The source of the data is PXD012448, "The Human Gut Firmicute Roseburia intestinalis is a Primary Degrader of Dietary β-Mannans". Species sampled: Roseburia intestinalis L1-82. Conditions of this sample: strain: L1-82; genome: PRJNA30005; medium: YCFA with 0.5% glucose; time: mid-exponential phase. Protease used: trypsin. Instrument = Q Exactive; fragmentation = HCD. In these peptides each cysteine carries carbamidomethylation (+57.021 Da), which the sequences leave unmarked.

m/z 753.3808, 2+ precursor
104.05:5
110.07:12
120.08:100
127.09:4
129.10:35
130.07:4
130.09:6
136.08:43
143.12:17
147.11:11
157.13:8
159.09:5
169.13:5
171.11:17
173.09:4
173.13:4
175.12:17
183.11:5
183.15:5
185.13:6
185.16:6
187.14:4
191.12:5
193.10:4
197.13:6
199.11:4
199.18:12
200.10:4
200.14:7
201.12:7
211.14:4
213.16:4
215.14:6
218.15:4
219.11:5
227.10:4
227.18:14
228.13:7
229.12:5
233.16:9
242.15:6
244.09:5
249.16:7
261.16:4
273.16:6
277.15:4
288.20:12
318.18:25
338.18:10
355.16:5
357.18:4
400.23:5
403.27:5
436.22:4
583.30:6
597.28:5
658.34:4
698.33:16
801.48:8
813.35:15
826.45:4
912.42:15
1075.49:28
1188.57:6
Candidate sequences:
  LGFIYVDTGAMYR	almost certain
Elemental formula: C70H104N16O19S; Theoretical neutral mass: 1504.7384 Da; Matched intensity: 54%; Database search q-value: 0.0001; Protein match: Cytidylate kinase (cmk, C7GDI1); Protein positions: 26-38; Species: Roseburia intestinalis; Neutral mass: 1504.747 Da
Peak identities: {"y1": 175.12, "y2": 338.18, "y5": 597.28, "y6": 698.33, "y7": 813.35, "y8": 912.42, "y9": 1075.49, "y10": 1188.57, "b2": 171.11, "b3": 318.18, "a2": 143.12, "internal FI-CO": 233.16, "internal IY-CO": 249.16, "internal FI": 261.16, "internal IY": 277.15, "immonium M": 104.05, "immonium F": 120.08, "immonium Y": 136.08}